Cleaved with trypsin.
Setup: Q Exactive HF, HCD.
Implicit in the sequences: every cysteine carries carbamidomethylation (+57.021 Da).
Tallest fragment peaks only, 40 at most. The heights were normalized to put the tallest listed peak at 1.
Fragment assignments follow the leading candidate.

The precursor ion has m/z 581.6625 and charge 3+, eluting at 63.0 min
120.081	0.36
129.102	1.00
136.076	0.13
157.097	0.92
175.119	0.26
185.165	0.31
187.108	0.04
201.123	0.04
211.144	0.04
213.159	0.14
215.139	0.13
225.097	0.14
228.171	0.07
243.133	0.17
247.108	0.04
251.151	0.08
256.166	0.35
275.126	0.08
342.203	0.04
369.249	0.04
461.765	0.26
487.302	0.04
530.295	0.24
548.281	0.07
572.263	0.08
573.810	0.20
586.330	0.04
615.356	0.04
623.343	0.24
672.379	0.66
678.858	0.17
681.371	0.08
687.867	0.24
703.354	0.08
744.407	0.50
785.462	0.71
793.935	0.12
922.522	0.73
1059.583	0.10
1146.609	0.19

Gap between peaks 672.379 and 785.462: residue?
With a residue mass of 113.084, leucine or isoleucine (L/I) matches the gap of 113.083.

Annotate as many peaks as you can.
175.119 = y1 +R, 487.302 = y4 +NVV, 615.356 = y5 +Q, 672.379 = y6 +G, 785.462 = y7 +L, 922.522 = y8 +H, 461.765 = y8^2, 1059.583 = y9 +H, 530.295 = y9^2, 1146.609 = y10 +S, 573.810 = y10^2, 623.343 = y11^2 +V, 687.867 = y12^2 +E, 744.407 = y13^2 +L, 793.935 = y14^2 +V, 157.097 = b1 +(carb)-L, 256.166 = b2 +V, 369.249 = b3 +L, 678.858 = y12-H2O^2, 129.102 = a1, 228.171 = a2, 185.165 = internal-VL-CO, 187.108 = internal-VS, 213.159 = internal-VL, 215.139 = internal-LE-CO, 225.097 = internal-SH, 243.133 = internal-LE, 251.151 = internal-HL, 275.126 = internal-HH, 342.203 = internal-VLE

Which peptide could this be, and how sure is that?
(carb)-LVLEVSHHLGQNVVR
Conf.: 85%
Alternatives: none of these 15%

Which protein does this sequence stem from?
ATP synthase subunit beta-1, mitochondrial (At5g08670, P83483), residues 120 to 134 (other genes whose proteins hold it: 7).

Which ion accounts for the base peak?
mz=129.102; ion=a1; description=the first residue (L), charge 1+, minus CO

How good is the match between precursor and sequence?
The theoretical value, m/z 581.6602, yields a relative error of +4.0 ppm.

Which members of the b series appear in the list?
b1, b2 and b3.